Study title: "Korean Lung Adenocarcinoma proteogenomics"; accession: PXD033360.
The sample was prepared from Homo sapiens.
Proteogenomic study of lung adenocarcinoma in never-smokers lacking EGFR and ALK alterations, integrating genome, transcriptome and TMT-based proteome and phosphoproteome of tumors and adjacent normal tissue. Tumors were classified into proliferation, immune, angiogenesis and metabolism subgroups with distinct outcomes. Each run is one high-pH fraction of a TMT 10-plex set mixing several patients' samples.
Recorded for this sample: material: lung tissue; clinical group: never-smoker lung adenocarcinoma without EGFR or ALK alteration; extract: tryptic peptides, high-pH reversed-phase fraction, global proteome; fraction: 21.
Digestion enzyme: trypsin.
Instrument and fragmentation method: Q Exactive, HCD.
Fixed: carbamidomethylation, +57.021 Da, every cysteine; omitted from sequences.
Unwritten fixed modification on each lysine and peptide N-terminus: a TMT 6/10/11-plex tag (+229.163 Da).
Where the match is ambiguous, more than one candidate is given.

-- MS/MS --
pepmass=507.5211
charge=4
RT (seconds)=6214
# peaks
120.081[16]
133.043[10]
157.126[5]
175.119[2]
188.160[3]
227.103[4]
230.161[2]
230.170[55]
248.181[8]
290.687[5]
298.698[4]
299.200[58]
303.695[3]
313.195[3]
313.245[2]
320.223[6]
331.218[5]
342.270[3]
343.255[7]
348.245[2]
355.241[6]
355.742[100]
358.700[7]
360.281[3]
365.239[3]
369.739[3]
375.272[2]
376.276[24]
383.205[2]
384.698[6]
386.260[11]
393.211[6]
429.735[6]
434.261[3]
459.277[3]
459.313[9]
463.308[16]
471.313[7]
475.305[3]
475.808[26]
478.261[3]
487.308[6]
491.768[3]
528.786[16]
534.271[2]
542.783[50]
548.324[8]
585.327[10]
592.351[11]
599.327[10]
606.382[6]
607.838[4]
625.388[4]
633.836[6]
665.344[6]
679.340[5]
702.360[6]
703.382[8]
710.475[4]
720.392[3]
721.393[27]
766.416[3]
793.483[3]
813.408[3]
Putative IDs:
- TQQDRPEICFM[Oxidation]K | 90%
Modifications: oxidation on M11
Molecular formula: C81[13C]8H145N21[15N]2O26S2
Calculated mass: 2026.0382 Da
Mass error: +8.4 ppm
Explained intensity: 32%
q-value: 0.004
Source protein: Calcium-transporting ATPase type 2C member 1 (ATP2C1, P98194)
Order not shown by the fragments: Q3-D4, F10-M11
Interpreted peaks: 376.276 y1 +K | 331.218 b1 +T | 459.277 b2 +Q | 702.360 b4 +QD | 429.735 b5^2 +R | 478.261 b6^2 +P | 542.783 b7^2 +E | 599.327 b8^2 +I | 679.340 b9^2 +C | 459.313 y2-CH4SO | 606.382 y3-CH4SO | 766.416 y4-CH4SO | 534.271 b7-NH3^2 | 120.081 imm(F) | 133.043 imm(C(cam)) | 230.170 cleaved tag